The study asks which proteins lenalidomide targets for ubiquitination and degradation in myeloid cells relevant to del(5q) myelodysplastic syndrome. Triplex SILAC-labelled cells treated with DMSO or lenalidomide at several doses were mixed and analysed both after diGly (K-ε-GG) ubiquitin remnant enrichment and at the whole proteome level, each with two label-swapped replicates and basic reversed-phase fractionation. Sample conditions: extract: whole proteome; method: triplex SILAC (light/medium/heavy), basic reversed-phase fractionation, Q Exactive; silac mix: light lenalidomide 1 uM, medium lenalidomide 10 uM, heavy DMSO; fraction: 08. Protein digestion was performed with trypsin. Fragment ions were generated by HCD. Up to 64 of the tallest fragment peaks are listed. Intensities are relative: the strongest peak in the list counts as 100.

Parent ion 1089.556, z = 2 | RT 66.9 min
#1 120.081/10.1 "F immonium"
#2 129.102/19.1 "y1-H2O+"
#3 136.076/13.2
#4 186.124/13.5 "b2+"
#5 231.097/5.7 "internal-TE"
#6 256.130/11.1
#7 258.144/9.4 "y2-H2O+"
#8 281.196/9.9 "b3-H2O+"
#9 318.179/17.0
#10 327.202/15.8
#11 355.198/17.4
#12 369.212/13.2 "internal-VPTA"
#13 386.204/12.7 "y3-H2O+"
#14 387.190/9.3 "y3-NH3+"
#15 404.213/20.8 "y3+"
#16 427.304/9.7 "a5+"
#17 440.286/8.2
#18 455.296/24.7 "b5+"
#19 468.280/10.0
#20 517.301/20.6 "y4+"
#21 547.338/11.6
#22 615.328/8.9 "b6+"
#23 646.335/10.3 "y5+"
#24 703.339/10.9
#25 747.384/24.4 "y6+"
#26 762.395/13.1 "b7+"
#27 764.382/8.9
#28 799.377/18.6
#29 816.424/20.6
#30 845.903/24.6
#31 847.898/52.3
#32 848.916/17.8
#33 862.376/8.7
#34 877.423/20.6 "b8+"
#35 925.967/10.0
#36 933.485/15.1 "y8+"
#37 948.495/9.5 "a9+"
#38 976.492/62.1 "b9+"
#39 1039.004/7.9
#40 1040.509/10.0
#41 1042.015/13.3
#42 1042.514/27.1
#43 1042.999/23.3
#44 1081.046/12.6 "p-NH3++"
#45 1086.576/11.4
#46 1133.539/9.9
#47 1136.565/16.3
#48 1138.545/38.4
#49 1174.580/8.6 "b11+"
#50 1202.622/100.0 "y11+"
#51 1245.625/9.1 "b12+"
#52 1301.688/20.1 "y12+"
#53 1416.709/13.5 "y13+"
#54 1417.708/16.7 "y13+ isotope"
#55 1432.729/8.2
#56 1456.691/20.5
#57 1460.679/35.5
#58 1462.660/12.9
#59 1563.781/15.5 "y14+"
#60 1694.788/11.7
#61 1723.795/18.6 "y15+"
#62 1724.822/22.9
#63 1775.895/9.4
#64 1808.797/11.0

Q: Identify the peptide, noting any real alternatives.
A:
#1 GKLGVC(cam)FDVPTASVTEIQEK	0.99

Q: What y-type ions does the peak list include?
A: y3, y4, y5, y6, y8, y11, y12, y13, y14 and y15.